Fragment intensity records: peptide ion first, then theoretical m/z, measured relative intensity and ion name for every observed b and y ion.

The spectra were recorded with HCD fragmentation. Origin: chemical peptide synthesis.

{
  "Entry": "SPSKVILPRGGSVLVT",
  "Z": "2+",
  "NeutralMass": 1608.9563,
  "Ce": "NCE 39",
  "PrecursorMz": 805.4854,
  "ms2": [[120.0655, 11, "y1"], [185.0921, 97, "b2"], [219.1339, 14, "y2"], [272.1241, 35, "b3"], [400.2191, 48, "b4"], [499.2875, 59, "b5"], [590.3458, 10, "b12^2+"], [612.3715, 20, "b6"], [639.8801, 13, "b13^2+"], [696.4221, 5, "b14^2+"], [725.4556, 7, "b7"], [788.4625, 4, "y8"], [885.5153, 56, "y9"], [998.5993, 41, "y10"], [1111.6833, 100, "y11"], [1179.6844, 8, "b12"], [1210.7518, 71, "y12"], [1278.7528, 13, "b13"], [1338.8468, 11, "y13"], [1391.8369, 8, "b14"], [1425.8788, 19, "y14"]]
}

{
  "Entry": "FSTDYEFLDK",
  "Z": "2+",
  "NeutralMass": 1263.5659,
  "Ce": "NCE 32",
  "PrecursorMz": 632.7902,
  "ms2": [[147.1128, 17, "y1"], [235.1077, 47, "b2"], [262.1397, 41, "y2"], [375.2238, 35, "y3"], [407.7027, 2, "y6^2+"], [451.1823, 6, "b4"], [465.2162, 1, "y7^2+"], [515.7401, 2, "y8^2+"], [522.2922, 54, "y4"], [651.3348, 35, "y5"], [743.2883, 6, "b6"], [814.3981, 69, "y6"], [929.4251, 60, "y7"], [1030.4728, 100, "y8"], [1117.5048, 70, "y9"]]
}

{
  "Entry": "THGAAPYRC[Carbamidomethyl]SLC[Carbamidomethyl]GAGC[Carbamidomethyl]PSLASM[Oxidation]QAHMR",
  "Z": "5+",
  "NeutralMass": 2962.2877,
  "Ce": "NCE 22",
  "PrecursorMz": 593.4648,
  "ms2": [[175.1190, 1, "y1"], [239.1139, 3, "b2"], [367.8347, 1, "b10^3+"], [405.5294, 1, "b11^3+"], [415.5340, 27, "y11^3+"], [438.2096, 3, "b5"], [438.6944, 1, "y7^2+"], [458.8729, 1, "b12^3+"], [468.8775, 5, "y12^3+"], [474.2129, 6, "y8^2+"], [477.8801, 3, "b13^3+"], [501.5591, 7, "b14^3+"], [520.5662, 10, "b15^3+"], [530.5709, 1, "y15^3+"], [530.7549, 5, "y9^2+"], [551.2484, 7, "b10^2+"], [573.9098, 2, "b16^3+"], [574.2710, 7, "y10^2+"], [583.9144, 2, "y16^3+"], [607.7904, 13, "b11^2+"], [622.7974, 100, "y11^2+"], [642.3140, 1, "y5"], [687.8057, 6, "b12^2+"], [702.8127, 4, "y12^2+"], [716.3165, 20, "b13^2+"], [731.3234, 13, "y13^2+"], [751.8350, 18, "b14^2+"], [766.8420, 1, "y14^2+"], [780.3458, 21, "b15^2+"], [789.3494, 2, "y6"], [795.3527, 7, "y15^2+"], [860.3611, 9, "b16^2+"], [875.3680, 2, "y16^2+"], [876.3815, 2, "y7"], [947.4186, 1, "y8"]]
}

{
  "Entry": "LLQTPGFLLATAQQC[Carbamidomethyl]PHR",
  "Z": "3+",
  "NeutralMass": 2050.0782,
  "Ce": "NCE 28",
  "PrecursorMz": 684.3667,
  "ms2": [[175.1190, 18, "y1"], [227.1754, 26, "b2"], [355.2340, 12, "b3"], [409.2306, 23, "y3"], [456.2816, 11, "b4"], [569.2613, 6, "y4"], [647.8379, 23, "y11^2+"], [697.3198, 12, "y5"], [749.8828, 7, "y13^2+"], [757.4243, 5, "b7"], [798.4092, 100, "y14^2+"], [825.3784, 15, "y6"], [848.9330, 39, "y15^2+"], [912.9623, 25, "y16^2+"], [997.4632, 14, "y8"], [1068.5004, 21, "y9"], [1181.5844, 13, "y10"]]
}

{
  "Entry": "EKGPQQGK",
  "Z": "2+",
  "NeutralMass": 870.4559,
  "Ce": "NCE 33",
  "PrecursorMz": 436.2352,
  "ms2": [[147.1128, 100, "y1"], [204.1343, 6, "y2"], [258.1448, 23, "b2"], [614.3256, 39, "y6"], [725.3577, 59, "b7"]]
}

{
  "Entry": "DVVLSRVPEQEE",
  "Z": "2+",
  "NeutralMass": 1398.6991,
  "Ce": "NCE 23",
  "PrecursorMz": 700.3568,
  "ms2": [[148.0604, 7, "y1"], [215.1026, 31, "b2"], [277.1030, 11, "y2"], [314.1711, 38, "b3"], [405.1616, 8, "y3"], [427.2551, 10, "b4"], [514.2871, 4, "b5"], [534.2042, 2, "y4"], [543.7749, 6, "y9^2+"], [562.3090, 4, "b10^2+"], [593.3091, 14, "y10^2+"], [626.8303, 15, "b11^2+"], [631.2570, 82, "y5"], [670.3882, 23, "b6"], [730.3254, 16, "y6"], [769.4567, 100, "b7"], [866.5094, 2, "b8"], [886.4265, 9, "y7"], [973.4585, 34, "y8"], [995.5520, 13, "b9"], [1086.5426, 28, "y9"], [1123.6106, 20, "b10"], [1185.6110, 11, "y10"], [1252.6532, 3, "b11"]]
}

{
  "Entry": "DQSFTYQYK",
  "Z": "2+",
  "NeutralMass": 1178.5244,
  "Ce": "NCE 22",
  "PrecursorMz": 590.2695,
  "ms2": [[147.1128, 5, "y1"], [244.0928, 70, "b2"], [310.1761, 10, "y2"], [331.1248, 15, "b3"], [425.2107, 1, "y6^2+"], [438.2347, 6, "y3"], [468.7267, 1, "y7^2+"], [478.1932, 2, "b4"], [532.7560, 2, "y8^2+"], [579.2409, 3, "b5"], [601.2980, 14, "y4"], [702.3457, 31, "y5"], [742.3043, 1, "b6"], [849.4141, 31, "y6"], [870.3629, 1, "b7"], [936.4462, 100, "y7"], [1033.4261, 1, "b8"]]
}

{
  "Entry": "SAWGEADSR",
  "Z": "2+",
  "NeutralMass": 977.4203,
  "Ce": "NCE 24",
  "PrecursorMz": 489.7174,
  "ms2": [[159.0764, 14, "b2"], [175.1190, 1, "y1"], [262.1510, 20, "y2"], [345.1557, 11, "b3"], [377.1779, 6, "y3"], [402.1772, 70, "b4"], [410.6828, 76, "y7^2+"], [446.2014, 3, "y8^2+"], [448.2150, 15, "y4"], [531.2198, 2, "b5"], [577.2576, 17, "y5"], [602.2569, 1, "b6"], [634.2791, 100, "y6"], [717.2839, 1, "b7"], [820.3584, 40, "y7"], [891.3955, 1, "y8"]]
}

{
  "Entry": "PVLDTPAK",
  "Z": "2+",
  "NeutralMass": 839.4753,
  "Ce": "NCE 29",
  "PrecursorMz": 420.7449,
  "ms2": [[147.1128, 18, "y1"], [197.1284, 45, "b2"], [218.1499, 3, "y2"], [310.2125, 6, "b3"], [315.2027, 26, "y3"], [322.6843, 1, "y6^2+"], [372.2185, 2, "y7^2+"], [416.2504, 27, "y4"], [425.2395, 8, "b4"], [526.2871, 6, "b5"], [531.2773, 16, "y5"], [623.3399, 1, "b6"], [644.3614, 100, "y6"], [694.3770, 2, "b7"], [743.4298, 36, "y7"]]
}

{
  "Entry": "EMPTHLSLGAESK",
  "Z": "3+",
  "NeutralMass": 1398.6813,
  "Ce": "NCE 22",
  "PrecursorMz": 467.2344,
  "ms2": [[147.1128, 1, "y1"], [217.6159, 1, "y4^2+"], [234.1448, 7, "y2"], [246.1266, 2, "y5^2+"], [261.0904, 5, "b2"], [302.6687, 3, "y6^2+"], [346.1847, 1, "y7^2+"], [363.1874, 2, "y3"], [402.7267, 1, "y8^2+"], [434.2245, 3, "y4"], [455.2286, 1, "b8^2+"], [471.2562, 11, "y9^2+"], [491.2460, 23, "y5"], [521.7800, 8, "y10^2+"], [570.3064, 100, "y11^2+"], [596.2497, 1, "b5"], [604.3301, 7, "y6"], [635.8267, 1, "y12^2+"], [691.3621, 5, "y7"], [796.3658, 1, "b7"], [804.4462, 2, "y8"], [941.5051, 1, "y9"], [1042.5527, 1, "y10"]]
}

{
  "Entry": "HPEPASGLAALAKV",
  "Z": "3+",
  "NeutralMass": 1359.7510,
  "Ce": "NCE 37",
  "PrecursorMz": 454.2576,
  "ms2": [[118.0863, 8, "y1"], [159.1128, 4, "y3^2+"], [215.6548, 4, "y4^2+"], [235.1190, 52, "b2"], [246.1812, 74, "y2"], [310.1454, 4, "b6^2+"], [317.2183, 52, "y3"], [364.1616, 47, "b3"], [395.1981, 8, "b8^2+"], [430.3024, 34, "y4"], [461.2143, 10, "b4"], [501.3395, 34, "y5"], [532.2514, 14, "b5"], [572.3766, 25, "y6"], [619.2834, 6, "b6"], [676.3049, 100, "b7"], [789.3890, 26, "b8"], [860.4261, 7, "b9"], [931.4632, 5, "b10"]]
}

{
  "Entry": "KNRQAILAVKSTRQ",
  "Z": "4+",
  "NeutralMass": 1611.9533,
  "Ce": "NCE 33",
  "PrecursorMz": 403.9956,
  "ms2": [[147.0764, 11, "y1"], [243.1452, 1, "b2"], [246.1323, 2, "y4^2+"], [264.1561, 1, "b4^2+"], [299.6746, 4, "b5^2+"], [303.1775, 6, "y2"], [310.1797, 11, "y5^2+"], [356.2166, 11, "b6^2+"], [359.7140, 4, "y6^2+"], [395.2325, 10, "y7^2+"], [404.2252, 89, "y3"], [412.7587, 11, "b7^2+"], [448.2773, 16, "b8^2+"], [451.7745, 9, "y8^2+"], [457.6124, 2, "y12^3+"], [489.6353, 5, "b13^3+"], [491.2572, 100, "y4"], [495.6267, 19, "y13^3+"], [497.8115, 3, "b9^2+"], [508.3166, 2, "y9^2+"], [543.8351, 1, "y10^2+"], [598.3420, 2, "b5"], [619.3522, 30, "y5"], [711.4260, 4, "b6"], [718.4206, 5, "y6"], [789.4577, 5, "y7"], [824.5101, 1, "b7"], [895.5472, 5, "b8"], [902.5418, 1, "y8"]]
}